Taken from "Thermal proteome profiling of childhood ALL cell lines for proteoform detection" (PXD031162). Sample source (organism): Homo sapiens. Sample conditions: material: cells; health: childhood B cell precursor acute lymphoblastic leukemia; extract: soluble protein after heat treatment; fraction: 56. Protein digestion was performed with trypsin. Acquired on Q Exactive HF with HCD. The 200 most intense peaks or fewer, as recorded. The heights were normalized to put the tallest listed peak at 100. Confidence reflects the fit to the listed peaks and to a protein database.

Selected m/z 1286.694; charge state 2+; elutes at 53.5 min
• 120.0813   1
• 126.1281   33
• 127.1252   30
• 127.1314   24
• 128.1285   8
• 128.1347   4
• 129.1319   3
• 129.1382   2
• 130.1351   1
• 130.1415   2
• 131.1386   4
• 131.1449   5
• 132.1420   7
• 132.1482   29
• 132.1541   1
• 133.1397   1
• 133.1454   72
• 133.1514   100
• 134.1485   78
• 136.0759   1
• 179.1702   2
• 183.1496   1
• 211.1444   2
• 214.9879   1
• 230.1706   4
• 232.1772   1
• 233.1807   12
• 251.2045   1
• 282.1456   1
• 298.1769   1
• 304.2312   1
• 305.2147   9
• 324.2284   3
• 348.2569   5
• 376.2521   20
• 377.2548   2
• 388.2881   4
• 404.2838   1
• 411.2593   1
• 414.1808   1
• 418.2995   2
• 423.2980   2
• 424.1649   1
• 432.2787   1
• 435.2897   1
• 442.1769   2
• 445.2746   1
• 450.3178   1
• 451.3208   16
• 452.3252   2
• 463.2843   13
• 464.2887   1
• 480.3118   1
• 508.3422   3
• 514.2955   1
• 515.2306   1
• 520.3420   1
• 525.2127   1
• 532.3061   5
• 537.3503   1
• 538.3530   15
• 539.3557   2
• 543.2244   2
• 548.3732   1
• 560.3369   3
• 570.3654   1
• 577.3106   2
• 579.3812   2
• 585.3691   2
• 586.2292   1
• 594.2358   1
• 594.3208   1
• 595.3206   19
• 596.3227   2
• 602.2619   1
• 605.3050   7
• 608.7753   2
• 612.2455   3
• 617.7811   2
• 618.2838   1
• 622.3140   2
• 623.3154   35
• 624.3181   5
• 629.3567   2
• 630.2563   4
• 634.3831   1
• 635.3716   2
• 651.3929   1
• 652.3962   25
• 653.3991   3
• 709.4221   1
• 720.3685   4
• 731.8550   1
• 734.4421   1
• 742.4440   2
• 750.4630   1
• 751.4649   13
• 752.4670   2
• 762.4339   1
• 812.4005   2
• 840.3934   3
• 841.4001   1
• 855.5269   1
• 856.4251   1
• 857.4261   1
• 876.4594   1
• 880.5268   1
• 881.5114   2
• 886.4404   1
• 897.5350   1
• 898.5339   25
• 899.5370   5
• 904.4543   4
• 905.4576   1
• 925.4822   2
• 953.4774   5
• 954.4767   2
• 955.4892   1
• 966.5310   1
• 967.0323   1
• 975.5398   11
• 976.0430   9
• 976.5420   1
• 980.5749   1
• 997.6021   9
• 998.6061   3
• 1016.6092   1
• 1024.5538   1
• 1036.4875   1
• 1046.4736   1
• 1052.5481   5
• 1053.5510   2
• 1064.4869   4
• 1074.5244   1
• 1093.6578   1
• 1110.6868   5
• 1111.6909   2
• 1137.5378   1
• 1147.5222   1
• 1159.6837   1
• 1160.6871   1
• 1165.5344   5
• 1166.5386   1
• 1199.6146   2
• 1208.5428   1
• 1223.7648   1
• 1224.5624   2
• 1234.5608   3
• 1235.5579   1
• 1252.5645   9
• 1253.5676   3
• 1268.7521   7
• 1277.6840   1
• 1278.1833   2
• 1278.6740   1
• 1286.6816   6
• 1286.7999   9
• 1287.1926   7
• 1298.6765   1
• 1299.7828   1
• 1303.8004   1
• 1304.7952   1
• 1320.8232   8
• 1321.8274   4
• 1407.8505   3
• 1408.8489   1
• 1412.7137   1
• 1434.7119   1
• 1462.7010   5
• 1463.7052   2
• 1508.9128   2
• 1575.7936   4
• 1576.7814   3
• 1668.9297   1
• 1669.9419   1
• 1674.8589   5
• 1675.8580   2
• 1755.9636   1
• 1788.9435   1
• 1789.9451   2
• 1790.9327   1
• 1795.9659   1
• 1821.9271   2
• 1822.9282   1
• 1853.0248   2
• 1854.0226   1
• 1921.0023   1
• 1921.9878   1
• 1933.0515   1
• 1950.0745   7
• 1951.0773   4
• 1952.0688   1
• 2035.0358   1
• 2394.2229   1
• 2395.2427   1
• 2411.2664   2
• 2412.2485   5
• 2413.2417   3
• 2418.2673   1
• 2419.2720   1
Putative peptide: [+304.2071]-ASC[+57.0215]PPSC[+57.0215]TSPLLVFVNSK[+304.2071] (prob. 99%)
Modified residues: a TMTpro tag on the N-terminus, carbamidomethylation on C3, carbamidomethylation on C7 and a TMTpro tag on K18; Formula: C101[13C]14H188N24[15N]4O33S2; Monoisotopic mass: 2571.3686 Da; Intensity explained: 83%; Bonds covered: 17 of 17; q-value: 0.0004; Protein's organism: Homo sapiens; Stretches of unproven order: none
Fragment ions:
* 133.1514 = reporter
* 134.1485 = reporter
* 133.1454 = reporter
* 623.3154 = b3
* 126.1281 = reporter
* 127.1252 = reporter
* 132.1482 = reporter
* 652.3962 = y3
* 898.5339 = y5
* 127.1314 = reporter
* 376.2521 = b1
* 595.3206 = a3
* 451.3208 = y1
* 538.3530 = y2
* 463.2843 = b2
* 751.4649 = y4
* 975.5398 = y15++
* 305.2147 = cleaved tag
* 997.6021 = y6
* 1252.5645 = b9
* 976.0430 = y15++ isotope
* 1320.8232 = y9
* 128.1285 = reporter
* 132.1420 = reporter
* 1950.0745 = y15
* 605.3050 = b3-H2O
* 899.5370 = y5 isotope
* 348.2569 = a1
* 1165.5344 = b8
* 1110.6868 = y7
* 131.1449 = reporter
* 624.3181 = b3 isotope
* 1674.8589 = b13
* 1462.7010 = b11
* 630.2563 = internal-PPSC[+57.0215]TS
* 128.1347 = reporter
* 1951.0773 = y15 isotope
* 1064.4869 = b7
* 1575.7936 = b12
* 720.3685 = b4
* 904.4543 = b6
* 131.1386 = reporter
* 1321.8274 = y9 isotope
* 1407.8505 = y10
* 653.3991 = y3 isotope
* 129.1319 = reporter
* 324.2284 = internal-PLL
* 1234.5608 = b9-H2O
* 998.6061 = y6 isotope
* 1253.5676 = b9 isotope
* 130.1415 = reporter
* 543.2244 = internal-PPSC[+57.0215]T
* 211.1444 = internal-PL
* 129.1382 = reporter
* 1853.0248 = y14
* 1463.7052 = b11 isotope
* 752.4670 = y4 isotope
* 539.3557 = y2 isotope
* 596.3227 = a3 isotope
* 442.1769 = internal-SC[+57.0215]PP
* 1508.9128 = y11
* 635.3716 = y3-NH3
* 423.2980 = internal-PLLV
* 881.5114 = y5-NH3
* 1278.1833 = precursor-H2O++ isotope
* 1675.8580 = b13 isotope
* 1821.9271 = b14
* 1111.6909 = y7 isotope
* 377.2548 = b1 isotope
* 1224.5624 = a9
* 452.3252 = y1 isotope
* 435.2897 = a2
* 1434.7119 = a11
* 1036.4875 = a7
* 976.5420 = y15++ 2nd isotope
* 876.4594 = a6
* 133.1397 = reporter
* 282.1456 = internal-PPS
* 905.4576 = b6 isotope
* 1223.7648 = y8
* 130.1351 = reporter
* 967.0323 = y15-H2O++ isotope
* 1277.6840 = precursor-H2O++
* 1408.8489 = y10 isotope
* 1755.9636 = y13
* 183.1496 = internal-PL-CO
* 1278.6740 = precursor-H2O++ 2nd isotope
* 1166.5386 = b8 isotope
* 1137.5378 = a8
* 445.2746 = b2-H2O
* 1668.9297 = y12
* 1147.5222 = b8-H2O
* 966.5310 = y15-H2O++
* 298.1769 = internal-SPL
* 464.2887 = b2 isotope
* 1235.5579 = b9-H2O isotope
* 886.4404 = b6-H2O
* 1046.4736 = b7-H2O
* 980.5749 = y6-NH3
* 1822.9282 = b14 isotope
* 1093.6578 = y7-NH3
* 570.3654 = internal-PLLVF
* 1921.0023 = b15
* 1933.0515 = y15-NH3
* 1304.7952 = y9-NH3 isotope
* 120.0813 = immonium F
* 1669.9419 = y12 isotope
* 1303.8004 = y9-NH3
* 880.5268 = y5-H2O
* 520.3420 = y2-H2O
* 132.1541 = reporter
* 1854.0226 = y14 isotope
* 2035.0358 = b16
* 411.2593 = internal-SPLL
* 1952.0688 = y15 2nd isotope
* 734.4421 = y4-NH3
* 634.3831 = y3-H2O